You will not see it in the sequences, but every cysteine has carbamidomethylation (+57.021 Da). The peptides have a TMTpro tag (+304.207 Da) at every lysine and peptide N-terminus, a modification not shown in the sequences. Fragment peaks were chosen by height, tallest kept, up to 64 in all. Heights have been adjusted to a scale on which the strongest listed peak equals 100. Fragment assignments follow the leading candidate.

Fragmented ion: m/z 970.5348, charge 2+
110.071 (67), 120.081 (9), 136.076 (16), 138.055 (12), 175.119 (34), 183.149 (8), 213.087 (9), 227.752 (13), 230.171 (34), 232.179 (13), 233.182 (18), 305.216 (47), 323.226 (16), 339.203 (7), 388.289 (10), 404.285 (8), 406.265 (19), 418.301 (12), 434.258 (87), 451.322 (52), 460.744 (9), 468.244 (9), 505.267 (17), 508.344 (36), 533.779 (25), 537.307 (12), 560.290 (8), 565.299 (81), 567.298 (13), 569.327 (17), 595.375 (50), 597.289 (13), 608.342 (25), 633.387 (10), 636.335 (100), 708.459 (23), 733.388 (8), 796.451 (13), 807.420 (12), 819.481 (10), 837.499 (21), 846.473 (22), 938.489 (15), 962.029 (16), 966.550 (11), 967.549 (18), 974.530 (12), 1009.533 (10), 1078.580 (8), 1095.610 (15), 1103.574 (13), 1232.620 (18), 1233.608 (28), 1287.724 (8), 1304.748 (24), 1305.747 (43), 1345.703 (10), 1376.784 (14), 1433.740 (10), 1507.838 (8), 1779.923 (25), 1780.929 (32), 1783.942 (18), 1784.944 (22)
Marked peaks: 451.322 = y1 +K, 508.344 = y2 +G, 595.375 = y3 +S, 708.459 = y4 +L, 837.499 = y5 +E, 966.550 = y6 +E, 1304.748 = y9 +PLQ, 434.258 = b1 +E, 565.299 = b2 +M, 636.335 = b3 +A, 733.388 = b4 +P, 846.473 = b5 +L, 974.530 = b6 +Q, 1103.574 = b7 +E, 1232.620 = b8 +E, 1345.703 = b9 +L, 1287.724 = y9-NH3, 406.265 = a1, 537.307 = a2, 608.342 = a3, 962.029 = prec-NH3²⁺, 339.203 = internal PLQ, 468.244 = internal PLQE, 597.289 = internal PLQEE, 305.216 = intact tag
Possible sequences:
1) EMAPLQEELSGK - confident
PTMs: only the fixed ones
Matched intensity: 52%
Bonds covered: 11 of 11
Measured neutral mass: 1939.055 Da

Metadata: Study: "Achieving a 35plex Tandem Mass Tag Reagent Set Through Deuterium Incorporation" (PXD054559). Source organism: Homo sapiens. Experimental condition: material: cells. The digestion used trypsin. Fragmentation | HCD.